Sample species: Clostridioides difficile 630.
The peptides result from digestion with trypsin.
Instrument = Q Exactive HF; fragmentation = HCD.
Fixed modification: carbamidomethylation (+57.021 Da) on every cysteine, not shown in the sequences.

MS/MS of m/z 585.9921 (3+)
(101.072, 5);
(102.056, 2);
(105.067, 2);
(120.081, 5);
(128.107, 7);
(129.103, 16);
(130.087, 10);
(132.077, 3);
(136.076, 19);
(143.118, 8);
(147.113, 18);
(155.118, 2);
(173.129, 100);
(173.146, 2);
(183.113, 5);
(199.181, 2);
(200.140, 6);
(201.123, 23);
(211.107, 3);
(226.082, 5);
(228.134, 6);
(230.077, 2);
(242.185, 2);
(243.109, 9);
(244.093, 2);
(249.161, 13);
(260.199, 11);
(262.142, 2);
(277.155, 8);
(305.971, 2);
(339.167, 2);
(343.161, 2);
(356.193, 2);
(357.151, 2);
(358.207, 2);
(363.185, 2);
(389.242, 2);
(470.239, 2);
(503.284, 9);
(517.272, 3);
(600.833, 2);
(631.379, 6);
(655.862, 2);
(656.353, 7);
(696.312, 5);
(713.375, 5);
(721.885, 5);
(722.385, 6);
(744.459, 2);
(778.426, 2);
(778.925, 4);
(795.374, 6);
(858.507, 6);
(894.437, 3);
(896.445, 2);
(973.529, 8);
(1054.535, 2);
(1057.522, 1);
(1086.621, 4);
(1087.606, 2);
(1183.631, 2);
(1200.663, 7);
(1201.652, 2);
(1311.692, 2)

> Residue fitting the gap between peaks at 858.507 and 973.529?
Between the peaks lies a gap of 115.022, matching aspartate (D), for which the residue mass is 115.027.

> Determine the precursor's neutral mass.
1754.954 Da, i.e. (m/z − 1.00728) × 3.

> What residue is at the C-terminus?
Residue: lysine (K).

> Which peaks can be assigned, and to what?
147.113 is y1 | 260.199 is y2 | 389.242 is y3 | 503.284 is y4 | 631.379 is y5 | 744.459 is y6 | 858.507 is y7 | 973.529 is y8 | 1086.621 is y9 | 1200.663 is y10 | 600.833 is y10(2+) | 721.885 is y12(2+) | 778.426 is y13(2+) | 201.123 is b2 | 129.103 is y1-H2O | 130.087 is y1-NH3 | 242.185 is y2-H2O | 1183.631 is y10-NH3 | 1311.692 is y11-NH3 | 655.862 is y11-H2O(2+) | 656.353 is y11-NH3(2+) | 713.375 is y12-NH3(2+) | 183.113 is b2-H2O | 173.129 is a2 | 200.140 is int. LN-CO | 226.082 is int. NE-H2O | 228.134 is int. LN | 230.077 is int. DN | 243.109 is int. NQ | 244.093 is int. NE | 343.161 is int. NLD | 356.193 is int. LNQ | 357.151 is int. NQN | 470.239 is int. LNQN | 101.072 is Q immonium | 102.056 is E immonium | 722.385 is y12(2+) isotope

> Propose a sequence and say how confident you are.
- SILNQNLDNIKNEIK (99%)

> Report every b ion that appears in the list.
b2.

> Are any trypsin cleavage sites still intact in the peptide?
1, C-terminal to K11.